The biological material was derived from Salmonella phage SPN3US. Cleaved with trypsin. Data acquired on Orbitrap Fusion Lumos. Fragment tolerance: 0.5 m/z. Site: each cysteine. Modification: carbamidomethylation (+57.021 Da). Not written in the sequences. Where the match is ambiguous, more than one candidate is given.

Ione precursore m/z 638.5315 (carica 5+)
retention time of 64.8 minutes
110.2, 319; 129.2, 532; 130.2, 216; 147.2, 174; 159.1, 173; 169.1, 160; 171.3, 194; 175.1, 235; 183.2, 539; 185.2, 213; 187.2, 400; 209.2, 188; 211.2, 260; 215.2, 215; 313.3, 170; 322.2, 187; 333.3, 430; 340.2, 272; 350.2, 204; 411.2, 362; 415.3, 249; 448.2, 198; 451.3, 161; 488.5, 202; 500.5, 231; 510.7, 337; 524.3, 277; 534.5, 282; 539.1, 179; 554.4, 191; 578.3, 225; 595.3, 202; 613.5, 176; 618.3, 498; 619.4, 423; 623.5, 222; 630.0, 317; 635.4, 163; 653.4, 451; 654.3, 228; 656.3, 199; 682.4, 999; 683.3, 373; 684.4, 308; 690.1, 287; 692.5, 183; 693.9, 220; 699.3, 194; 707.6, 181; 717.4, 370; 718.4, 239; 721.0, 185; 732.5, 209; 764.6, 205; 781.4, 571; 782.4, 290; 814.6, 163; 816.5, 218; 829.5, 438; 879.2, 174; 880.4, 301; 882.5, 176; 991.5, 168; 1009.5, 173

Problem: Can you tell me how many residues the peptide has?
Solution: Its length is 28 residues.

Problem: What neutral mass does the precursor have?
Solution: The expression (m/z − 1.00728) × 5 evaluates to 3187.621 Da.

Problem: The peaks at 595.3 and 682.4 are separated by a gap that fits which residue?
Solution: Gap: 87.1 | Match: serine (S) | Residue mass: 87.0

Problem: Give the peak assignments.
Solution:
mz,ion
147.2,y1+
333.3,y2+
448.2,y3+
595.3,y4+
682.4,y5+
781.4,y6+
880.4,y7+
1009.5,y8+
717.4,y12++
340.2,b3+
411.2,b4+
524.3,b5+
653.4,b6+
692.5,b13++
814.6,b15++
129.2,y1-H2O+
578.3,y4-NH3+
991.5,y8-H2O+
185.2,b2-H2O+
322.2,b3-H2O+
732.5,b7-H2O+
175.1,a2+
110.2,H immonium
159.1,W immonium
654.3,b6+ 13C
683.3,y5+ 13C
782.4,y6+ 13C

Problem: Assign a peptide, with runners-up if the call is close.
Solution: TTHALEPSKPLAHDEKPITIEVVSM[+15.9949]DWK
P(correct): 0.99

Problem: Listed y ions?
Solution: y1, y2, y3, y4, y5, y6, y7, y8 and y12.

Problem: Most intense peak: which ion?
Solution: The ion observed at m/z 682.4 is y5+. It represents the last 5 residues (SMDWK), charge 1+.

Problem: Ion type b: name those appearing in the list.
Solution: b3, b4, b5, b6, b13 and b15.